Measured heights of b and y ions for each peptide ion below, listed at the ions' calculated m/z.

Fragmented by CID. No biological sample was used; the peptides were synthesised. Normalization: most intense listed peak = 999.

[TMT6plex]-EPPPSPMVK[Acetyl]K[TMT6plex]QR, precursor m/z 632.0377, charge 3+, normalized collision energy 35
330.721	10	y3++
359.213	220	b1
456.266	40	b2
465.308	10	y5++
553.318	10	b3
579.355	90	y7++
617.839	20	b9++
622.871	30	y8++
660.435	10	y3
671.397	210	y9++
719.924	410	y10++
737.403	50	b5
768.450	999	y11++
796.468	30	b10++
830.541	20	y4
860.497	50	b11++
929.609	10	y5
1157.703	30	y7
1341.787	30	y9

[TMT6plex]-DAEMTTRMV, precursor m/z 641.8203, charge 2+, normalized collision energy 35
249.127	20	y2
345.197	290	b1
405.228	20	y3
416.234	80	b2
469.725	30	y8++
506.276	50	y4
517.761	999	b7++
545.277	400	b3
583.281	350	b8++
607.323	70	y5
676.317	240	b4
738.364	360	y6
777.365	240	b5
867.406	80	y7
878.413	110	b6
938.443	450	y8

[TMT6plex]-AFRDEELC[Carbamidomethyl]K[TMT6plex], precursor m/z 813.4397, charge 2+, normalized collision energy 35
301.207	90	b1
376.276	310	y1
448.276	130	b2
536.306	260	y2
545.790	60	b7++
589.805	50	y7++
604.377	250	b3
625.805	40	b8++
649.390	679	y3
663.340	80	y8++
719.404	999	b4
778.433	519	y4
848.446	340	b5
907.476	869	y5
977.489	500	b6
1022.503	460	y6
1090.573	150	b7
1178.604	20	y7
1250.604	80	b8
1325.672	40	y8

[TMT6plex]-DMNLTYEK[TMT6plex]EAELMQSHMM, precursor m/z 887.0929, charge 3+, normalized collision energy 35
345.197	40	b1
418.158	60	y3
476.238	10	b2
505.190	40	y4
590.281	50	b3
633.248	50	y5
703.365	60	b4
727.392	160	b8++
764.289	70	y6
782.380	90	y11++
791.913	220	b9++
804.412	80	b5
827.432	190	b10++
846.901	30	y12++
877.373	30	y7
891.953	559	b11++
928.433	20	y13++
948.495	959	b12++
967.476	30	b6
978.957	10	y14++
1006.415	30	y8
1014.015	679	b13++
1035.499	20	y15++
1078.044	999	b14++
1092.521	20	y16++
1096.518	70	b7
1121.560	889	b15++
1158.041	40	y17++
1190.090	50	b16++
1206.495	20	y10

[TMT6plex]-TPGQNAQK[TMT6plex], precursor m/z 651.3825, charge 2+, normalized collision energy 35
331.218	360	b1
376.276	130	y1
485.292	30	b3
486.277	280	y7++
504.334	80	y2
575.371	90	y3
613.351	60	b4
689.414	110	y4
727.394	40	b5
798.431	30	b6
817.473	20	y5
874.494	40	y6
926.489	70	b7
971.547	999	y7

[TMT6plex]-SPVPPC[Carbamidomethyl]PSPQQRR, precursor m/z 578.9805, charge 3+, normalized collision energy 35
175.119	40	y1
230.143	130	y3++
317.202	190	b1
342.699	50	y5++
386.215	10	y6++
414.255	20	b2
434.741	200	y7++
459.279	10	y3
513.323	999	b3
514.756	250	y8++
563.283	70	y9++
610.376	10	b4
611.809	430	y10++
661.343	30	y11++
684.390	60	y5
709.870	779	y12++
771.422	80	y6
780.911	210	b12++
867.460	120	b6
868.475	140	y7
1028.505	10	y8
1051.544	20	b8
1125.558	10	y9

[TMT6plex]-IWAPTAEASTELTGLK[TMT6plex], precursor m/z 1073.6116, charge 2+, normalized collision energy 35
343.254	210	b1
376.276	140	y1
489.360	60	y2
529.334	480	b2
546.381	240	y3
600.371	869	b3
639.361	20	y10++
647.429	170	y4
697.423	20	b4
760.513	250	y5
773.930	70	y13++
798.471	40	b5
869.508	110	b6
889.556	60	y6
902.488	10	y15++
990.603	130	y7
998.551	280	b7
1077.635	30	y8
1148.672	250	y9
1156.620	40	b9
1257.668	20	b10
1277.715	180	y10
1348.752	160	y11
1386.710	80	b11
1449.800	50	y12
1499.794	90	b12
1546.853	999	y13
1600.842	100	b13
1617.890	240	y14
1657.864	30	b14
1770.948	80	b15
1803.969	220	y15

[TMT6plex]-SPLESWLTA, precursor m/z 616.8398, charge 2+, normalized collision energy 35
191.103	231	y2
304.187	77	y3
490.266	77	y4
527.339	154	b3
577.298	154	y5
656.382	154	b4
743.414	231	b5
929.493	615	b6
1042.577	999	b7

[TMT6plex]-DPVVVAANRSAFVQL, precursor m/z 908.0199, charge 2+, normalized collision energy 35
345.197	350	b1
442.250	20	b2
541.318	120	b3
576.340	30	b9++
619.856	20	b10++
637.864	30	y12++
640.387	210	b4
655.375	30	b11++
728.909	170	b12++
739.455	190	b5
778.443	250	b13++
810.492	100	b6
820.468	30	y7
842.473	490	b14++
881.529	60	b7
934.510	50	y8
995.572	30	b8
1005.548	110	y9
1076.585	290	y10
1151.673	10	b9
1175.653	280	y11
1274.722	170	y12
1309.743	20	b11
1373.790	20	y13
1456.811	30	b12
1470.843	999	y14
1555.879	50	b13

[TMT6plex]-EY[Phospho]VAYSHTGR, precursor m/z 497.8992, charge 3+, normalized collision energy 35
175.119	110	y1
232.140	70	y2
235.627	260	y4++
279.143	340	y5++
333.188	380	y3
359.213	120	b1
360.675	480	y6++
396.193	100	y7++
445.728	70	y8++
470.247	539	y4
557.279	749	y5
567.242	50	y9++
580.255	70	b7++
602.242	130	b2
630.779	90	b8++
659.289	240	b9++
701.311	410	b3
720.342	240	y6
772.348	999	b4
791.379	50	y7
935.411	250	b5
1022.443	20	b6